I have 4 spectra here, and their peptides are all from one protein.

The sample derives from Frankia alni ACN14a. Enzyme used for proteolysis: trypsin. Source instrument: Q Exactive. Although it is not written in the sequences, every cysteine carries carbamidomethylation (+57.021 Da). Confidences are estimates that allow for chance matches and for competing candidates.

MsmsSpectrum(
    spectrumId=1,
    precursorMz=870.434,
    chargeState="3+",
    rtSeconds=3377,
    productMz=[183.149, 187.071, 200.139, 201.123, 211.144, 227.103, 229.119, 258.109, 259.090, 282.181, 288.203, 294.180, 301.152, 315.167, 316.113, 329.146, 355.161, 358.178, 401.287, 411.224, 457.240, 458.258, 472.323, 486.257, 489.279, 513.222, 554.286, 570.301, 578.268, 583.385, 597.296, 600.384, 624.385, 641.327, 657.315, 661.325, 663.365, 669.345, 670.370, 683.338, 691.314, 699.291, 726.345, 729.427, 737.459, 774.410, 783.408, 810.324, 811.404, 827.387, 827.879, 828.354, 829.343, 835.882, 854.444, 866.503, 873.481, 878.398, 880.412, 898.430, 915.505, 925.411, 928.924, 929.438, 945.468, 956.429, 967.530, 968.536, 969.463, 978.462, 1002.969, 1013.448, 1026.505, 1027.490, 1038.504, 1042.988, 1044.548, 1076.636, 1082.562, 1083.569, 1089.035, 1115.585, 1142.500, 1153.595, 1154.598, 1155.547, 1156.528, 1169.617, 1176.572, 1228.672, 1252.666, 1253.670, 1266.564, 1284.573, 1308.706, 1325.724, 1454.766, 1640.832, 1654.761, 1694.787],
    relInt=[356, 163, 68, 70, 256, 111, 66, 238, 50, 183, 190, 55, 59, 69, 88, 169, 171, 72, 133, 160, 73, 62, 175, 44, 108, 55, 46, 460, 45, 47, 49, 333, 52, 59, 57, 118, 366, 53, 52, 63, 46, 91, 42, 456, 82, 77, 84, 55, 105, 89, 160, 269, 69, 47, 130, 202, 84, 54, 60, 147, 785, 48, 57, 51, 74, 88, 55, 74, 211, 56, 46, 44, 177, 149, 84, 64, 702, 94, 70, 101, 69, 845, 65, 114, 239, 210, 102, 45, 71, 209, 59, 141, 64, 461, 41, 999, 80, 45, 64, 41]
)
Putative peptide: AADAKPEQSAGEEPLAEWEQALLR [firm, 99%]
Fragment assignments: 183.149 is PL-28 internal, 187.071 is AD internal, 200.139 is AK internal, 211.144 is PL internal, 227.103 is PE internal, 258.109 is b3, 282.181 is PLA internal, 288.203 is y2, 301.152 is a4, 315.167 is DAK internal, 316.113 is GEE internal, 329.146 is b4, 355.161 is PEQ internal, 401.287 is y3, 411.224 is EPLA internal, 457.240 is b5, 458.258 is y7^2+, 472.323 is y4, 578.268 is b12^2+, 600.384 is y5, 663.365 is y11^2+, 683.338 is b7, 691.314 is b14^2+, 726.345 is PLAEWE internal, 729.427 is y6, 783.408 is y13-18^2+, 811.404 is b8, 880.412 is b9-18, 898.430 is b9, 915.505 is y7, 969.463 is b10, 1044.548 is y8, 1115.585 is y9, 1228.672 is y10, 1266.564 is b13-18, 1284.573 is b13, 1308.706 is y11-17, 1325.724 is y11, 1454.766 is y12, 1640.832 is y14, 1694.787 is b17

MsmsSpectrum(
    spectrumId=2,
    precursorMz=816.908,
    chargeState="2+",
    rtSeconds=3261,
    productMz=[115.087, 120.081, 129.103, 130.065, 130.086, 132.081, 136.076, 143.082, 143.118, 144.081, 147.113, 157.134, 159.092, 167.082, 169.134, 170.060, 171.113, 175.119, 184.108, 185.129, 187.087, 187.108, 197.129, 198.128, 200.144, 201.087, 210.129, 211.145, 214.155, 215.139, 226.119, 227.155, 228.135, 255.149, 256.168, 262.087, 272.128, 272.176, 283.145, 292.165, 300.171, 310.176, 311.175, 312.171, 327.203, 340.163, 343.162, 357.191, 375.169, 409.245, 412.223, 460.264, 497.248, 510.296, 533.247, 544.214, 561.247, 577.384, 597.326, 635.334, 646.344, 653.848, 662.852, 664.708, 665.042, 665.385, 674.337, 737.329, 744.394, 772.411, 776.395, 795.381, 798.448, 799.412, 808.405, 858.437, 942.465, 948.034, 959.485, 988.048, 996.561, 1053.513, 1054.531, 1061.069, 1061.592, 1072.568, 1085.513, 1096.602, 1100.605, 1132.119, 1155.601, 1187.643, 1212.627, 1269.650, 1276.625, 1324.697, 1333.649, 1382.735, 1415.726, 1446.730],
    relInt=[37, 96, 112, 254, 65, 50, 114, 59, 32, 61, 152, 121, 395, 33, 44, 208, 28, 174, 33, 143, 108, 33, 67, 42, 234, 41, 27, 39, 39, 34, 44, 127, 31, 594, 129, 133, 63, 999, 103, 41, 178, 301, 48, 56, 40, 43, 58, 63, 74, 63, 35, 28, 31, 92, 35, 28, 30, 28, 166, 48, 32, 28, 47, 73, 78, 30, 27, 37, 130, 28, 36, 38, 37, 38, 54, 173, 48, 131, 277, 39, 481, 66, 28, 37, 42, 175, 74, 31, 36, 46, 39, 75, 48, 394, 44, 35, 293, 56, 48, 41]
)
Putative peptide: WLGGM[Oxidation]LTNFSTVYK [firm, 99%]
Fragment assignments: 120.081 is immonium F, 129.103 is y1-18, 130.086 is y1-17, 136.076 is immonium Y, 147.113 is y1, 159.092 is immonium W, 228.135 is LGG internal, 262.087 is GGM[Oxidation] internal, 272.176 is a2, 292.165 is y2-18, 300.171 is b2, 310.176 is y2, 357.191 is b3, 375.169 is LGGM[Oxidation] internal, 409.245 is y3, 497.248 is b5-64, 510.296 is y4, 561.247 is b5, 597.326 is y5, 674.337 is b6, 744.394 is y6, 858.437 is y7, 942.465 is y8-17, 959.485 is y8, 1072.568 is y9, 1155.601 is y10-64, 1212.627 is y11-64, 1269.650 is y12-64, 1276.625 is y11, 1333.649 is y12, 1382.735 is y13-64, 1446.730 is y13

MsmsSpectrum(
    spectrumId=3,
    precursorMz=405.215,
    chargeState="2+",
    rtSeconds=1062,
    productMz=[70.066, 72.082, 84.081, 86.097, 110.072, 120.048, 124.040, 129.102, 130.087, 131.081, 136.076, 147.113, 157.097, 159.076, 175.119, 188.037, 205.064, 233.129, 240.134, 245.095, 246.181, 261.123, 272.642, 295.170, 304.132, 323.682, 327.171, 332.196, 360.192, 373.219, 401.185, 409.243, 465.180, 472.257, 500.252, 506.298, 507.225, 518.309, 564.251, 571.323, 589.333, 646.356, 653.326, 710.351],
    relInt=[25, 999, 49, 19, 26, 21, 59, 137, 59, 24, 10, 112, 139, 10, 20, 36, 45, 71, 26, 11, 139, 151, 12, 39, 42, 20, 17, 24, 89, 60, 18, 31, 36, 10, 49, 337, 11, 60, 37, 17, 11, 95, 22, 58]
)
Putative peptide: VGM[Oxidation]PYVK [firm, 99%]
Fragment assignments: 70.066 is immonium P, 72.082 is immonium V, 84.081 is immonium K-17, 129.102 is a2, 130.087 is y1-17, 136.076 is immonium Y, 147.113 is y1, 157.097 is b2, 205.064 is GM[Oxidation] internal, 233.129 is PY-28 internal, 240.134 is b3-64, 245.095 is M[Oxidation]P internal, 246.181 is y2, 261.123 is PY internal, 295.170 is y5-64^2+, 304.132 is b3, 327.171 is y5^2+, 360.192 is PYV internal, 373.219 is prec-64^2+, 401.185 is b4, 409.243 is y3, 465.180 is GM[Oxidation]PY internal, 500.252 is b5-64, 506.298 is y4, 507.225 is M[Oxidation]PYV internal, 564.251 is b5, 589.333 is y5-64, 646.356 is y6-64, 653.326 is y5, 710.351 is y6

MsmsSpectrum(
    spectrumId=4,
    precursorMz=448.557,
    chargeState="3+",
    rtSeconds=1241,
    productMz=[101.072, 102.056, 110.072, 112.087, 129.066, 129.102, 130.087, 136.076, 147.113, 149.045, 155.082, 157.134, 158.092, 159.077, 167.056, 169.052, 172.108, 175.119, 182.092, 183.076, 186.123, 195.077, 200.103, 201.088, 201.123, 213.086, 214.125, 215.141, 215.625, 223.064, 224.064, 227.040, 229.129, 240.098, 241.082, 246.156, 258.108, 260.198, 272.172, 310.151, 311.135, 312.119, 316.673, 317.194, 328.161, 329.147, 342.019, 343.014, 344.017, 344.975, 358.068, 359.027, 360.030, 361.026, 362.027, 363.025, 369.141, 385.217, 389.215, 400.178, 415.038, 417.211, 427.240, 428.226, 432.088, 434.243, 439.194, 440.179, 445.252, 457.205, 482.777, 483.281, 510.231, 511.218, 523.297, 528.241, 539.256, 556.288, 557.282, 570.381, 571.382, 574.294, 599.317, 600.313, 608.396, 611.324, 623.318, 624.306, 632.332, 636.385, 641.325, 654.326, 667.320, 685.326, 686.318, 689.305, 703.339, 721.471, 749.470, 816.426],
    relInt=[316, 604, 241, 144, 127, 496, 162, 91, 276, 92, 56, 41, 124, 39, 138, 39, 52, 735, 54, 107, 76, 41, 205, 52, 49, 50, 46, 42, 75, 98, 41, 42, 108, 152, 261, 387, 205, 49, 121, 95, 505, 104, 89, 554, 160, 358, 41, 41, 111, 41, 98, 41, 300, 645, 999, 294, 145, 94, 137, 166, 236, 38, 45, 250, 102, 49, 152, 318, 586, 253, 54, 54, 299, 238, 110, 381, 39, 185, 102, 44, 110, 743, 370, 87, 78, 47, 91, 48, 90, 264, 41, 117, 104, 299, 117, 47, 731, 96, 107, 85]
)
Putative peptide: QAQEAIEEQAAR [firm, 99%]
Fragment assignments: 101.072 is a1, 102.056 is immonium E, 112.087 is immonium R-17, 158.092 is y1-17, 172.108 is a2, 175.119 is y1, 182.092 is b2-18, 183.076 is b2-17, 200.103 is b2, 201.088 is EA internal, 229.129 is y2-17, 240.098 is QE-18 internal, 246.156 is y2, 258.108 is QE internal, 310.151 is b3-18, 311.135 is b3-17, 317.194 is y3, 328.161 is b3, 329.147 is AQE internal, 427.240 is y4-18, 428.226 is y4-17, 439.194 is b4-18, 440.179 is b4-17, 445.252 is y4, 457.205 is b4, 510.231 is b5-18, 511.218 is b5-17, 528.241 is b5, 556.288 is y5-18, 574.294 is y5, 623.318 is b6-18, 641.325 is b6, 685.326 is y6-18, 686.318 is y6-17, 703.339 is y6, 816.426 is y7

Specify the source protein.
Small ribosomal subunit protein uS2 (rpsB, Q0RDQ4).

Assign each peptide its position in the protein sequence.
QAQEAIEEQAAR (75-86), VGMPYVK (87-93), WLGGMLTNFSTVYK (96-109), AADAKPEQSAGEEPLAEWEQALLR (234-257).

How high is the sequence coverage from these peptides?
20%, that is 57 of 291 residues.